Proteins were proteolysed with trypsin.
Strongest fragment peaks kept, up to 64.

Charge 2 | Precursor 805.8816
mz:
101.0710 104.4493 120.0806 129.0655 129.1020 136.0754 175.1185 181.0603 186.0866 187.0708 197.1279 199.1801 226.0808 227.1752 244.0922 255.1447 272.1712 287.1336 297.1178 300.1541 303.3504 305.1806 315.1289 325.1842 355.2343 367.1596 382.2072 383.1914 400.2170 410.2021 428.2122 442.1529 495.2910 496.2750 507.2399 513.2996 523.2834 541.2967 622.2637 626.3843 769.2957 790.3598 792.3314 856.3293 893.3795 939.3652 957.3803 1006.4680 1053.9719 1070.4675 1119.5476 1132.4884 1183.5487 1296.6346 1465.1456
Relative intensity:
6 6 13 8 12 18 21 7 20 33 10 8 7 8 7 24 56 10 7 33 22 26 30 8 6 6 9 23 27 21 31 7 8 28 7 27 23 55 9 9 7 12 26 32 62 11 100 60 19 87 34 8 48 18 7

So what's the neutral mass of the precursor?
1609.749 Da = 2 × (m/z − 1.00728).

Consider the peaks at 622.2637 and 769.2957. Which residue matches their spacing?
Here the gap is 147.0320, a match for methionine (M) with oxidation with its residue mass of 147.0354.

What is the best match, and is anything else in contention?
GAGELLITSM(ox)DSDGTK, 99%

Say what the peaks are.
957.3803 (y9), 1070.4675 (y10), 893.3795 (y9-CH4SO), 1006.4680 (y10-CH4SO), 541.2967 (b6), 1183.5487 (y11), 1119.5476 (y11-CH4SO), 187.0708 (internal GE), 300.1541 (internal GEL), 856.3293 (y8), 428.2122 (b5), 315.1289 (b4), 400.2170 (a5), 513.2996 (a6), 305.1806 (y3), 792.3314 (y8-CH4SO), 523.2834 (b6-H2O), 410.2021 (b5-H2O), 186.0866 (b3), 1296.6346 (y12), 129.1020 (y1-H2O), 939.3652 (y9-H2O), 287.1336 (a4), 622.2637 (y6), 227.1752 (internal LL), 129.0655 (b2), 199.1801 (internal LL-CO), 507.2399 (y5), 297.1178 (b4-H2O), 769.2957 (y7), 101.0710 (a2)

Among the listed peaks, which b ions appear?
b2, b3, b4, b5 and b6.

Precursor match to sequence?
Using the theoretical m/z of 805.8825, one obtains an error of -1.2 ppm.